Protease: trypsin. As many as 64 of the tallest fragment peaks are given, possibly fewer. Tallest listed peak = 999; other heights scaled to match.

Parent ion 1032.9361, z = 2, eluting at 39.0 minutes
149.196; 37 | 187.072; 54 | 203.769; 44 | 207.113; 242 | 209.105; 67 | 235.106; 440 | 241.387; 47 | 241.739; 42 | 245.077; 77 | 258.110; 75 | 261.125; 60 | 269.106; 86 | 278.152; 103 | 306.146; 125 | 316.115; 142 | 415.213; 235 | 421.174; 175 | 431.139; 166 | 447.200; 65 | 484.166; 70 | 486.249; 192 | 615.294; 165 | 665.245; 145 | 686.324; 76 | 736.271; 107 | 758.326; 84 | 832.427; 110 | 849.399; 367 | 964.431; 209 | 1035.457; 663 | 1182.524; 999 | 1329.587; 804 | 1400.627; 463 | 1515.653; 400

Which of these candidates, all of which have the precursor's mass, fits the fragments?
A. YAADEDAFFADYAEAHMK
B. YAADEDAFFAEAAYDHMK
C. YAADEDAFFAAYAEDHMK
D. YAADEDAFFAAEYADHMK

Answer: A
The b and y ions that match come to 18 for A, 14 for B, 14 for C and 14 for D.

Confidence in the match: 99%
Fragment ions: y10 (1182.52); y11 (1329.59); y9 (1035.46); y12 (1400.63); b2 (235.11); y13 (1515.65); y7 (849.40); a2 (207.11); y3 (415.21); y8 (964.43); y4 (486.25); b4 (421.17); int ADED (431.14); y5 (615.29); b6 (665.25); int ADE (316.12); b3 (306.15); b7 (736.27); y2 (278.15); int HM (269.11); y13(2+) (758.33); int DE (245.08); y6 (686.32); int AAD (258.11); int AH (209.11); y2-17 (261.13); int AD (187.07)